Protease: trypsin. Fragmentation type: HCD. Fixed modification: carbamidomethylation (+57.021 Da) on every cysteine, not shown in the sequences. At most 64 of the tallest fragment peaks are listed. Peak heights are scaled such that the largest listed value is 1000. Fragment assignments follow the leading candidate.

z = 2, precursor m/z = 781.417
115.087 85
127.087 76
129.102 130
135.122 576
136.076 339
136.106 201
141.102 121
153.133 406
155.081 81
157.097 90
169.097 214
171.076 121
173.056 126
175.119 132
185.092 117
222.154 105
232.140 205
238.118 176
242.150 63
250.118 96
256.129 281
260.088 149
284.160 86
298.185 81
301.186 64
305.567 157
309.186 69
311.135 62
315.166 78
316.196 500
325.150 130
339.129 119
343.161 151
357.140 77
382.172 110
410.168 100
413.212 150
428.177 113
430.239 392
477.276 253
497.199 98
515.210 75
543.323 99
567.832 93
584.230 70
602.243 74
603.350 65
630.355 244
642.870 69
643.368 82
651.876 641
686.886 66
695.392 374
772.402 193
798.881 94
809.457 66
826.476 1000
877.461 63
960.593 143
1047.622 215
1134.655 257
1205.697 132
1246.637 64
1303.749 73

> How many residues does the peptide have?
Residues: 15.

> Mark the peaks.
153.133,y1
316.196,y2
430.239,y3
543.323,y4
630.355,y5
826.476,y7
960.593,y8
1047.622,y9
1134.655,y10
567.832,y10(2+)
1205.697,y11
603.350,y11(2+)
651.876,y12(2+)
695.392,y13(2+)
173.056,b2
260.088,b3
357.140,b4
428.177,b5
515.210,b6
602.243,b7
1246.637,b13
135.122,y1-H2O
136.106,y1-NH3
298.185,y2-H2O
413.212,y3-NH3
809.457,y7-NH3
642.870,y12-H2O(2+)
643.368,y12-NH3(2+)
339.129,b4-H2O
410.168,b5-H2O
497.199,b6-H2O
584.230,b7-H2O
141.102,int. PA-CO
157.097,int. SP-CO
169.097,int. PA
185.092,int. SP
222.154,int. SK[+6.0201]
238.118,int. SPA-H2O
256.129,int. SPA
284.160,int. PVS
309.186,int. SSK[+6.0201]
315.166,int. SIN
343.161,int. SPAS
477.276,int. PASSK[+6.0201]
136.076,Imm-Y

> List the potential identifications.
GDSPASSK[+6.0201]PVSINYK[+6.0201] (confidence 0.99)

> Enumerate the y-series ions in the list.
y1, y2, y3, y4, y5, y7, y8, y9, y10, y11, y12 and y13.

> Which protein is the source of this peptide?
Fibronectin (Fn1, P11276), residues 1615 to 1629.

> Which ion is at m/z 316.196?
What appears at m/z 316.196 is y2, namely the last 2 residues (YK), charge 1+.